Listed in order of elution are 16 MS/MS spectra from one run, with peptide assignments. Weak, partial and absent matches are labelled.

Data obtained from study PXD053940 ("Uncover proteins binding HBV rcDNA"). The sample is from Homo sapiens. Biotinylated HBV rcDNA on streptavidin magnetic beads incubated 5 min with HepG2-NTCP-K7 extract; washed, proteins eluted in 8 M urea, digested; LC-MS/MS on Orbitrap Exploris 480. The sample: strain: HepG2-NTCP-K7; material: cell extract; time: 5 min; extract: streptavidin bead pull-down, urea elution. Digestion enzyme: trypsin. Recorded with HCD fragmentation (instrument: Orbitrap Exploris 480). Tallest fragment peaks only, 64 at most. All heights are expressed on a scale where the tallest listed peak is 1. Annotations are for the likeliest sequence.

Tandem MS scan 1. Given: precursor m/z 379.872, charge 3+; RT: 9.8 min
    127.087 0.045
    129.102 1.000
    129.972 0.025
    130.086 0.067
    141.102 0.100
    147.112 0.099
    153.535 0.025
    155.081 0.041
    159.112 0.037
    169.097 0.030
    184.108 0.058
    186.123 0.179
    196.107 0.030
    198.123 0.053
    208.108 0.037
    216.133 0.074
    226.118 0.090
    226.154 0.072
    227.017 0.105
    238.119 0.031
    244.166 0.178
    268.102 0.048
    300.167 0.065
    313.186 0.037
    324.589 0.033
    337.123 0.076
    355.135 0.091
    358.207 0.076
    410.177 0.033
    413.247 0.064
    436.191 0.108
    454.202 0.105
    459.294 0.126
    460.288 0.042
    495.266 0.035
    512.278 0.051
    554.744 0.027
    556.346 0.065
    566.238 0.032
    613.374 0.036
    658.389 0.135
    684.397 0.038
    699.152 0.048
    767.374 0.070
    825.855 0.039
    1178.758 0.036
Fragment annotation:
mz,ion
147.112,y1
244.166,y2
459.294,y4
556.346,y5
613.374,y6
684.397,y7
268.102,b2
355.135,b3
454.202,b4
129.102,y1-H2O
130.086,y1-NH3
226.154,y2-H2O
337.123,b3-H2O
436.191,b4-H2O
226.118,internal AGP
313.186,internal PSK
Top hit: (+43.01)-SHSVAGPSKPK (prob. 90%)

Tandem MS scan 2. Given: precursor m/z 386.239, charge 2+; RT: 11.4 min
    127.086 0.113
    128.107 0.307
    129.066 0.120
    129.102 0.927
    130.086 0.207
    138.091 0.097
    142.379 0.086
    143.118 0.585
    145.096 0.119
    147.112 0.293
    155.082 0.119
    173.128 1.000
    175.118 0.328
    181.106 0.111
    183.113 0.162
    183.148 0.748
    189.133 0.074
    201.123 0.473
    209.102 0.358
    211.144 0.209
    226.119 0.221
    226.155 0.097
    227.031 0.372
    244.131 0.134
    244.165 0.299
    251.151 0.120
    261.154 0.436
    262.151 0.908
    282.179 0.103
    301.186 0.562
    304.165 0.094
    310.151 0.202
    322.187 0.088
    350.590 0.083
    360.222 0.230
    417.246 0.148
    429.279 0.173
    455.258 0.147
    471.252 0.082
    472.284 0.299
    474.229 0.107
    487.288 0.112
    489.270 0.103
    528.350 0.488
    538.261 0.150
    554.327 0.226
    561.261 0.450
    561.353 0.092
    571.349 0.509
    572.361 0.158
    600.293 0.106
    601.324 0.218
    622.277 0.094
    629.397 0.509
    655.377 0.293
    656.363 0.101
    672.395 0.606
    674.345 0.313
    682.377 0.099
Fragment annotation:
mz,ion
147.112,y1
244.165,y2
301.186,y3
472.284,y4
571.349,y5
672.395,y6
201.123,b2
129.102,y1-H2O
130.086,y1-NH3
226.155,y2-H2O
455.258,y4-NH3
554.327,y5-NH3
655.377,y6-NH3
183.113,b2-H2O
282.179,b3-H2O
173.128,a2
Top hit: VTVK(+43.01)GPK (prob. 80%); or (+43.01)-VTVKGPK (prob. 5%)

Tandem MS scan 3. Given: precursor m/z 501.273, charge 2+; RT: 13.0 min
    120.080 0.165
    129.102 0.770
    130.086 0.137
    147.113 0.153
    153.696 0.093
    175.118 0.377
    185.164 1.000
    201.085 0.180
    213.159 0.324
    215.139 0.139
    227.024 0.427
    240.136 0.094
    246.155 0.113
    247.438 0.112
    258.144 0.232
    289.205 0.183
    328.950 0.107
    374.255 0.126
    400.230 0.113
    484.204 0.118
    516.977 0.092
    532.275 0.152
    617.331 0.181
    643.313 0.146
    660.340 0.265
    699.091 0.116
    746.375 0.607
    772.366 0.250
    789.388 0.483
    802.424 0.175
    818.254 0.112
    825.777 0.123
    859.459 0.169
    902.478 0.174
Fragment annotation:
mz,ion
175.118,y1
246.155,y2
532.275,y4
660.340,y5
789.388,y6
902.478,y7
213.159,b2
400.230,y3-NH3
643.313,y5-NH3
185.164,a2
Top hit: VLEQDK(+43.01)AR (prob. 85%)

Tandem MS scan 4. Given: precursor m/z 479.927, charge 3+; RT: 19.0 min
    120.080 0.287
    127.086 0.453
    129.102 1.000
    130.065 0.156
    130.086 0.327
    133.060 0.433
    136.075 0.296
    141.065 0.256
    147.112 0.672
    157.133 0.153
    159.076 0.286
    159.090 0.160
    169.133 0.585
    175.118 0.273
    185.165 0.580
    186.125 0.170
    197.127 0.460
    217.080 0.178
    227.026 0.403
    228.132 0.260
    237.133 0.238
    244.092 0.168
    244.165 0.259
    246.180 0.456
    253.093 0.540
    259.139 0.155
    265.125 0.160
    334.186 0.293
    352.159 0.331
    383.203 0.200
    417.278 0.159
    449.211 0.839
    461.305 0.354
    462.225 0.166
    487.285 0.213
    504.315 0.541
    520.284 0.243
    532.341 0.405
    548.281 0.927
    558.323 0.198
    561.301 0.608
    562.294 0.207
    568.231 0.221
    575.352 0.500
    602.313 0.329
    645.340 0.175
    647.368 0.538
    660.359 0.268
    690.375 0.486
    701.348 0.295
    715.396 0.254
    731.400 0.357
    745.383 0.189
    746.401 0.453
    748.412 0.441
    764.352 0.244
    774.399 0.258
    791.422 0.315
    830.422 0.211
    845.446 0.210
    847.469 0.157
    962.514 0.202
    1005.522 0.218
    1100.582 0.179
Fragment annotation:
mz,ion
147.112,y1
246.180,y2
417.278,y3
504.315,y4
575.352,y5
690.375,y6
791.422,y7
1005.522,y9
197.127,b2
548.281,b5
129.102,y1-H2O
130.086,y1-NH3
487.285,y4-NH3
558.323,y5-NH3
774.399,y7-NH3
169.133,a2
520.284,a5
334.186,internal PVH
352.159,internal VHD
449.211,internal PVHD
Top hit: VPVHDVTDASK(+43.01)VK (prob. 90%)

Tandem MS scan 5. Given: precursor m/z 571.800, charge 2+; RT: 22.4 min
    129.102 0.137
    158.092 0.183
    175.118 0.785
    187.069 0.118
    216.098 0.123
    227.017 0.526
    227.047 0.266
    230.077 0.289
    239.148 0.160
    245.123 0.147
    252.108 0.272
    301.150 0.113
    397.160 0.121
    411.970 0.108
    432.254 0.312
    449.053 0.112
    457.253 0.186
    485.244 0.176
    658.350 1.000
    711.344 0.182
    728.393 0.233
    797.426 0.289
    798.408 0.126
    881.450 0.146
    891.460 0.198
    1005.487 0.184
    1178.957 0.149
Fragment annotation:
mz,ion
175.118,y1
432.254,y4
658.350,y6
230.077,b2
485.244,b4
711.344,b6
881.450,b8
158.092,y1-NH3
245.123,y2-NH3
797.426,y7-NH3
301.150,a3
457.253,a4
Top hit: (+43.01)-GEVRPELGSR (prob. 85%)

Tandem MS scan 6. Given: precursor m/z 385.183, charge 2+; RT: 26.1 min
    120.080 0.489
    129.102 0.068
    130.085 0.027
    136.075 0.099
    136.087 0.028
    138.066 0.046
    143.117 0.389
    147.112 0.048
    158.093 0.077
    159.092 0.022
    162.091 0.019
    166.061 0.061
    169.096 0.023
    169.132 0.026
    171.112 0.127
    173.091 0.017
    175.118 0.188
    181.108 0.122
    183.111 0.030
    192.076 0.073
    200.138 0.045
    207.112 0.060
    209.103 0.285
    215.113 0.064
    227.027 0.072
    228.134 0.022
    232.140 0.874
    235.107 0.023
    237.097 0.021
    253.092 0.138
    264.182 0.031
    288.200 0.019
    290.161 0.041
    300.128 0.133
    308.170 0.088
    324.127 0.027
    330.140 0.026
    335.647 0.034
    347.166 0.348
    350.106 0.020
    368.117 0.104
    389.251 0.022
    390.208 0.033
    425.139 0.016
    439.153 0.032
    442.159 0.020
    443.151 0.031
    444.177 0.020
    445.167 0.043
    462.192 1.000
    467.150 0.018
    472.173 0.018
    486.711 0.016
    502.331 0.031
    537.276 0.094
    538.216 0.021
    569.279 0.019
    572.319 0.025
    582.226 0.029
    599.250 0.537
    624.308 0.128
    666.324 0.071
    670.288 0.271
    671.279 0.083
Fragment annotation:
mz,ion
175.118,y1
232.140,y2
347.166,y3
462.192,y4
599.250,y5
300.128,y5^2
670.288,y6
335.647,y6^2
171.112,b2
308.170,b3
158.093,y1-NH3
215.113,y2-NH3
330.140,y3-NH3
445.167,y4-NH3
582.226,y5-NH3
290.161,b3-H2O
143.117,a2
181.108,internal AH-CO
209.103,internal AH
253.092,internal HD
324.127,internal AHD
368.117,internal HDD
425.139,internal HDDG
439.153,internal AHDD
Top hit: VAHDDGR (prob. 99%)

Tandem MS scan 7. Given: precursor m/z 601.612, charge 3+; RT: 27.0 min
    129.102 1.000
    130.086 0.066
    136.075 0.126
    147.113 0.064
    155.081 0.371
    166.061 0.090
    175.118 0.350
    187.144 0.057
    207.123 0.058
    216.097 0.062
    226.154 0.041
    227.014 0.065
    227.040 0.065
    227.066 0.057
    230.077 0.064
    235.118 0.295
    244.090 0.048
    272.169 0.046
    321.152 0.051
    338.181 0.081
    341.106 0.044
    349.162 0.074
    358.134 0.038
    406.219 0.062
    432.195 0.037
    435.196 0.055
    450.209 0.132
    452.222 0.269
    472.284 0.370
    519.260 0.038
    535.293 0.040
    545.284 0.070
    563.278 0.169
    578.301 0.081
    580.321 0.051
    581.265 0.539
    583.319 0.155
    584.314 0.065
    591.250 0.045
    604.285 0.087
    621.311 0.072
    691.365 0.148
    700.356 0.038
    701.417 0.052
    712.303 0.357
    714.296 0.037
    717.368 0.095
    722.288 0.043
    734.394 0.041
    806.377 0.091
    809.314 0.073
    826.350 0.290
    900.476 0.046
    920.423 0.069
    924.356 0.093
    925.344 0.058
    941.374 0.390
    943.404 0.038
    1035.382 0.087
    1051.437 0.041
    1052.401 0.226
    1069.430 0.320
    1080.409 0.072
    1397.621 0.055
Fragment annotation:
mz,ion
175.118,y1
338.181,y2
452.222,y3
581.265,y4
712.303,y5
826.350,y6
941.374,y7
1069.430,y8
1397.621,y11
406.219,b3
621.311,b5
734.394,b6
321.152,y2-NH3
435.196,y3-NH3
809.314,y6-NH3
924.356,y7-NH3
1051.437,y8-H2O
1052.401,y8-NH3
604.285,b5-NH3
717.368,b6-NH3
207.123,internal PH-CO
216.097,internal NT
230.077,internal DN
235.118,internal PH
244.090,internal QD
349.162,internal PHN
358.134,internal QDN
450.209,internal PHNT
136.075,Imm-Y
Top hit: K(+43.01)PHNTIQDNMENYR (prob. 45%); or (+43.01)-KPHNTIQDNMENYR (prob. 20%)

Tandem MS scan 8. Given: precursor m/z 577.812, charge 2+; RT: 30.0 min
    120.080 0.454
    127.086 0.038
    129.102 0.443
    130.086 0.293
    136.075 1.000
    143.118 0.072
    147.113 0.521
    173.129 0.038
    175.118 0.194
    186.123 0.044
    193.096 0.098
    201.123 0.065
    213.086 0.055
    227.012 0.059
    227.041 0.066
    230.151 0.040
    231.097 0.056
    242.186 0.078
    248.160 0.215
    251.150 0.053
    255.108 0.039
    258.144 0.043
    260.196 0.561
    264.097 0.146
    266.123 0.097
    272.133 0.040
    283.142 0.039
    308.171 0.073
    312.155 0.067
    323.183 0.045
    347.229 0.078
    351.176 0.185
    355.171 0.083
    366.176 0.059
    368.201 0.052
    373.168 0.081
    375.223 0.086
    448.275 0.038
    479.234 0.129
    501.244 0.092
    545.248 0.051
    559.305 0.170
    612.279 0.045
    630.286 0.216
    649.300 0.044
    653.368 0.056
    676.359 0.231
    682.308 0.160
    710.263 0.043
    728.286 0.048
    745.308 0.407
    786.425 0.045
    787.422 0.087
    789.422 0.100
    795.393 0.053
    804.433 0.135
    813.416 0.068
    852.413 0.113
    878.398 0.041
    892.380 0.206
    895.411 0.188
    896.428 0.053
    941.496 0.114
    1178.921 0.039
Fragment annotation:
mz,ion
147.113,y1
260.196,y2
375.223,y3
941.496,y8
351.176,b3
479.234,b4
129.102,y1-H2O
130.086,y1-NH3
242.186,y2-H2O
786.425,y7-H2O
787.422,y7-NH3
649.300,b6-H2O
878.398,b8-NH3
186.123,a2
323.183,a3
Top hit: (+43.01)-GIHQSTIDLK (prob. 85%)

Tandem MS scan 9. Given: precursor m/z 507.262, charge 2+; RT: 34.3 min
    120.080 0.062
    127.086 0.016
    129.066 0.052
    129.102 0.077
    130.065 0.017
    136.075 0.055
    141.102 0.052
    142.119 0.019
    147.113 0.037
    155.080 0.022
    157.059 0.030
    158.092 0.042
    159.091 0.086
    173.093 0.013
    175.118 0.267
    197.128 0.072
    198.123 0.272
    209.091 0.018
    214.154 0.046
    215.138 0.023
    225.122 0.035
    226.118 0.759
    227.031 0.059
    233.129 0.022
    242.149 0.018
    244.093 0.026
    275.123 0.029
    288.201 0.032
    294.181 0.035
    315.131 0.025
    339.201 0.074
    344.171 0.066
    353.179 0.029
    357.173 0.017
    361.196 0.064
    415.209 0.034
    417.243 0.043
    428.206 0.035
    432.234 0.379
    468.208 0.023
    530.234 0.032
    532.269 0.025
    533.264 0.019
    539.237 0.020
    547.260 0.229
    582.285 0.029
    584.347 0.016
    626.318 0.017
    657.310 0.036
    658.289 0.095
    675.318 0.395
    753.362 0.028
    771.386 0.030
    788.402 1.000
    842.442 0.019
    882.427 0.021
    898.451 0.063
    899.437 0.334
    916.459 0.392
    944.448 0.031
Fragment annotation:
mz,ion
175.118,y1
361.196,y2
432.234,y3
547.260,y4
675.318,y5
788.402,y6
916.459,y7
226.118,b2
339.201,b3
582.285,b5
158.092,y1-NH3
344.171,y2-NH3
415.209,y3-NH3
530.234,y4-NH3
657.310,y5-H2O
658.289,y5-NH3
898.451,y7-H2O
899.437,y7-NH3
209.091,b2-NH3
198.123,a2
214.154,internal QL-CO
242.149,internal QL
244.093,internal QD
315.131,internal QDA
357.173,internal LQD
159.091,Imm-W
Top hit: PQLQDAWR (prob. 99%)

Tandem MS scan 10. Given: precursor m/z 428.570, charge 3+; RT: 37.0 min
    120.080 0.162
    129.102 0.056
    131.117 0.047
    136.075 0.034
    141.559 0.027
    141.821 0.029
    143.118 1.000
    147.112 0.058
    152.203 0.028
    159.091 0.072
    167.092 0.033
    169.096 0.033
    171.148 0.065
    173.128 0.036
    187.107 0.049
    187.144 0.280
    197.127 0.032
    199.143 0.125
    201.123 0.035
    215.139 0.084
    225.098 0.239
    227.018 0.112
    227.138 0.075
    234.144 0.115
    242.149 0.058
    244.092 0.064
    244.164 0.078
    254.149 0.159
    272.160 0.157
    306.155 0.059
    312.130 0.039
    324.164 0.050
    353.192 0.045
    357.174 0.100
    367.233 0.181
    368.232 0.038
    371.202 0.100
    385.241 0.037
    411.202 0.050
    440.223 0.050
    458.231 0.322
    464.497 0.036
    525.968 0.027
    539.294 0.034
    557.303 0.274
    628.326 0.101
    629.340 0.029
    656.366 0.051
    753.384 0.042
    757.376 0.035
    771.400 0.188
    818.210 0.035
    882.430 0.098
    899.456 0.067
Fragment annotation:
mz,ion
147.112,y1
234.144,y2
371.202,y3
458.231,y4
557.303,y5
656.366,y6
771.400,y7
899.456,y8
272.160,b2
385.241,b3
628.326,b5
129.102,y1-H2O
353.192,y3-H2O
440.223,y4-H2O
539.294,y5-H2O
753.384,y7-H2O
882.430,y8-NH3
254.149,b2-H2O
367.233,b3-H2O
143.118,a1
244.164,a2
169.096,internal VS-H2O
171.148,internal VV-CO
187.107,internal VS
187.144,internal TL-CO
197.127,internal TL-H2O
199.143,internal VV
215.139,internal TL
225.098,internal SH
242.149,internal LQ
244.092,internal QD
306.155,internal VSH-H2O
312.130,internal SHS
324.164,internal VSH
357.174,internal LQD
Top hit: (+57.02)-ITLQDVVSHSK (prob. 75%)

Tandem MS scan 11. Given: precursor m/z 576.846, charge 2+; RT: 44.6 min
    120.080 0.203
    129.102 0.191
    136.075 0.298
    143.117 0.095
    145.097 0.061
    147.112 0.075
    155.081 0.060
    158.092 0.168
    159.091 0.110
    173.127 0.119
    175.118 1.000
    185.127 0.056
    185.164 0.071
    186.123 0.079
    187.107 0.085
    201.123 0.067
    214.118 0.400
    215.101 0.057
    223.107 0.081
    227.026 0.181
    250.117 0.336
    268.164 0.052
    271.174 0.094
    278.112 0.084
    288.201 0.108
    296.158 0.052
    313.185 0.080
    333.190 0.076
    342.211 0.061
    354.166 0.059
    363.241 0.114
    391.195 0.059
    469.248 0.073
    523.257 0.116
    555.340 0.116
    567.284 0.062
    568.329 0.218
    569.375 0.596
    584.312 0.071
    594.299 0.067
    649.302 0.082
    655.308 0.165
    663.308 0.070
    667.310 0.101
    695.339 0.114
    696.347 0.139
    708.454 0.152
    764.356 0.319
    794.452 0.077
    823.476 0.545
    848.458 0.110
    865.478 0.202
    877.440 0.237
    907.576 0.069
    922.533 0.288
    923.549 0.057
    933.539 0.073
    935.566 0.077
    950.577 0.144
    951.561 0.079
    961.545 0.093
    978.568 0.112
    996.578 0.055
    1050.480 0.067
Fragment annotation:
mz,ion
175.118,y1
288.201,y2
569.375,y5
363.241,y6^2
214.118,b2
313.185,b3
584.312,b5
794.452,b7
865.478,b8
978.568,b9
158.092,y1-NH3
271.174,y2-NH3
342.211,y3-NH3
708.454,y6-NH3
823.476,y7-NH3
922.533,y8-NH3
567.284,b5-NH3
848.458,b8-NH3
961.545,b9-NH3
186.123,a2
950.577,a9
568.329,p-NH3^2
185.127,internal LA
187.107,internal VD-CO
215.101,internal VD
Top hit: (+43.01)-GLVDRPLALR (prob. 85%)

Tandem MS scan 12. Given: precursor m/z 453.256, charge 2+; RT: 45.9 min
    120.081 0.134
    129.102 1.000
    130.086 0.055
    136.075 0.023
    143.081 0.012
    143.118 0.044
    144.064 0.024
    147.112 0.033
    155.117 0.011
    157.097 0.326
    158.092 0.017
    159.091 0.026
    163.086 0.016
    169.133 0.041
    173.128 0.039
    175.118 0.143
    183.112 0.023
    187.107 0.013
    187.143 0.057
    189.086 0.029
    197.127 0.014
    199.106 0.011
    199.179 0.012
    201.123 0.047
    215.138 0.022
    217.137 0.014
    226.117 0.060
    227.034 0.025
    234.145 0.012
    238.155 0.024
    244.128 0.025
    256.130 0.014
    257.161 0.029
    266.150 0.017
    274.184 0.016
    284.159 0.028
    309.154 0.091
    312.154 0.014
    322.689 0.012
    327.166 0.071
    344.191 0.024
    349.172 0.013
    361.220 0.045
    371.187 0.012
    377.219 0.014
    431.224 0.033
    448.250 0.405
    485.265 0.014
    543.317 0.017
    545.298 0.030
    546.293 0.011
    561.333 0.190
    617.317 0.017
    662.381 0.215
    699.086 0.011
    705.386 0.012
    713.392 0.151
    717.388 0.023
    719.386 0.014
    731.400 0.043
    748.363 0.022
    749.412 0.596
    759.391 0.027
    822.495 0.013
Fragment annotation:
mz,ion
175.118,y1
274.184,y2
361.220,y3
448.250,y4
561.333,y5
662.381,y6
749.412,y7
157.097,b1
244.128,b2
158.092,y1-NH3
257.161,y2-NH3
344.191,y3-NH3
431.224,y4-NH3
322.689,y6-H2O^2
226.117,b2-H2O
327.166,b3-H2O
129.102,a1
173.128,internal IS-CO
183.112,internal IS-H2O
187.107,internal SV
187.143,internal TI-CO
189.086,internal ST
197.127,internal TI-H2O
201.123,internal IS
215.138,internal TI
Top hit: (+43.01)-ISTISSVR (prob. 90%)

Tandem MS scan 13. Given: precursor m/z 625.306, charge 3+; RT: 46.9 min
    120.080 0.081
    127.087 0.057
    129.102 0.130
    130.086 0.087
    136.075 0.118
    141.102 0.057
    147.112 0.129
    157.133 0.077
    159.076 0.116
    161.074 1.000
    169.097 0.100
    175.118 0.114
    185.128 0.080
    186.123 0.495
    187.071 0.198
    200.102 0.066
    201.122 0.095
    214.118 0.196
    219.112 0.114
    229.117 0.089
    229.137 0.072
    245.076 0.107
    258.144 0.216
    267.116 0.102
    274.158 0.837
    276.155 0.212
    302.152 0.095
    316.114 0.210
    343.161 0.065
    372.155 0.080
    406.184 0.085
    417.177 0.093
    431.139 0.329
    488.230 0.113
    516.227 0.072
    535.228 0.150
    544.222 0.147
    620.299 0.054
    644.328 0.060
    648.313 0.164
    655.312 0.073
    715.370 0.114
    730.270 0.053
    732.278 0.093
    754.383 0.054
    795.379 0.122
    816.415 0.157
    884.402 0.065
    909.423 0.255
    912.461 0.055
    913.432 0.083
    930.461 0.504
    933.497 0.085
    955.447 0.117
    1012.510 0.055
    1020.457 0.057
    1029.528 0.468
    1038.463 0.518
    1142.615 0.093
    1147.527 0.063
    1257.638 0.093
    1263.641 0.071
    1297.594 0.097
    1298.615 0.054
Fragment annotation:
mz,ion
147.112,y1
276.155,y2
488.230,y4
644.328,y5
715.370,y6
816.415,y7
930.461,y8
1029.528,y9
1142.615,y10
1257.638,y11
302.152,b2
417.177,b3
732.278,b6
129.102,y1-H2O
130.086,y1-NH3
258.144,y2-H2O
912.461,y8-H2O
913.432,y8-NH3
1012.510,y9-NH3
161.074,a1
274.158,a2
159.076,internal DA-CO
186.123,internal VN-CO
187.071,internal DA
201.122,internal LD-CO
214.118,internal VN
229.117,internal LD
245.076,internal ED
316.114,internal DAE
431.139,internal DAED
Top hit: (+57.02)-MLDAEDIVNTARPDEK (prob. 70%)

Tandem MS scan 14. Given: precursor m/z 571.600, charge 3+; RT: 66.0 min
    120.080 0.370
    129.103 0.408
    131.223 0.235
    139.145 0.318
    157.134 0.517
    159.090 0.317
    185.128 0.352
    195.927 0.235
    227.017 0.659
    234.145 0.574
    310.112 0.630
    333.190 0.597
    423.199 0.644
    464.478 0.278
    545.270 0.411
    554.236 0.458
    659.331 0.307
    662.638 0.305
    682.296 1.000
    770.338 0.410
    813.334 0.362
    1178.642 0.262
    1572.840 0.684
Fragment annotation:
mz,ion
333.190,y2
545.270,y4
310.112,b2
423.199,b3
554.236,b4
682.296,b5
813.334,b6
129.103,y1-H2O
770.338,y6-NH3
159.090,Imm-W
Top hit: (+43.01)-EHIMQMLQNPDWK (prob. 85%)

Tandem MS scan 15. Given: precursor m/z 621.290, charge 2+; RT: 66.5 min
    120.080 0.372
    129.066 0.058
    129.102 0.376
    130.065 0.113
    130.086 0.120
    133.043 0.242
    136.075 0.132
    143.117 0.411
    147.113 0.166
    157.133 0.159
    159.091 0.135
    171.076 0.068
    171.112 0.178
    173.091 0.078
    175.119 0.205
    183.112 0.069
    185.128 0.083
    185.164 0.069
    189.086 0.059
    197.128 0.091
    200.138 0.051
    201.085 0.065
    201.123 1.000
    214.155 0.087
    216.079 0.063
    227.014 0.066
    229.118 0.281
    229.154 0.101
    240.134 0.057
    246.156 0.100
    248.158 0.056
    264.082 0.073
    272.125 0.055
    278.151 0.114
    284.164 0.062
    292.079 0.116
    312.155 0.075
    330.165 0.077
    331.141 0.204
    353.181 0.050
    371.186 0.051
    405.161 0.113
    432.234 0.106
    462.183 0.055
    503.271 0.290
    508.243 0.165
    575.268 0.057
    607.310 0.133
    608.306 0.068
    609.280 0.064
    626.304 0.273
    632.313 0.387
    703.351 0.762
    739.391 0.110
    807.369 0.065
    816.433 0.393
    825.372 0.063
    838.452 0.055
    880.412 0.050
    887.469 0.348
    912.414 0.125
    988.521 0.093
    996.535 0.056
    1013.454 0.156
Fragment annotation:
mz,ion
147.113,y1
278.151,y2
508.243,y4
607.310,y5
825.372,y6
912.414,y7
1013.454,y8
229.118,b2
330.165,b3
129.102,y1-H2O
130.086,y1-NH3
807.369,y6-H2O
312.155,b3-H2O
201.123,a2
159.091,Imm-W
Top hit: DLTSW(+31.99)VTEMK (prob. 90%)

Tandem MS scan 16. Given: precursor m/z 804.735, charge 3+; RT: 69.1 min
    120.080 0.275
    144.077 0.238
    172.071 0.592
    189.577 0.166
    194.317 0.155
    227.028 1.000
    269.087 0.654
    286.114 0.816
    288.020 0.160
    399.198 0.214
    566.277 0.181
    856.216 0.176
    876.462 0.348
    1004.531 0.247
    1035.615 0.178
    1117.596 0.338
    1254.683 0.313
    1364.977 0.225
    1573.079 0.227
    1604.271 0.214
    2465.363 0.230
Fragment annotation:
mz,ion
876.462,y7
1004.531,y8
1117.596,y9
1254.683,y10
172.071,b1
286.114,b2
399.198,b3
269.087,b2-NH3
144.077,a1
120.080,Imm-F
Top hit: (+43.01)-QNLFTTWSHHLQQANIQFR (prob. 40%)